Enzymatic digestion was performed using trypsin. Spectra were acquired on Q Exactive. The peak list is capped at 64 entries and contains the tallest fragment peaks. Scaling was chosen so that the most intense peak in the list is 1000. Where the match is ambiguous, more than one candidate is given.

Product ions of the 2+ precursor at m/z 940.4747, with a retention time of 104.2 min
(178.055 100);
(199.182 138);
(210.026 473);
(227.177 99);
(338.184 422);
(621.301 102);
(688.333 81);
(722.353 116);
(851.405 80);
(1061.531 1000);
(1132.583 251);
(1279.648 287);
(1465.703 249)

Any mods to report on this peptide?
None to report.

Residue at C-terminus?
It is arginine (R).

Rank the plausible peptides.
LISTGEFAPLETAPDYR - 0.99

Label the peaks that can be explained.
199.18 (a2); 227.18 (b2); 338.18 (y2); 621.30 (y5); 722.35 (y6); 851.41 (y7); 1061.53 (y9); 1132.58 (y10); 1279.65 (y11); 1465.70 (y13)

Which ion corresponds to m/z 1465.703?
The ion observed at m/z 1465.703 is y13. It represents the last 13 residues (GEFAPLETAPDYR), charge 1+.

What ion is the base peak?
The ion at m/z 1061.531 is y9, corresponding to the last 9 residues (PLETAPDYR), charge 1+.

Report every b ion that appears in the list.
b2.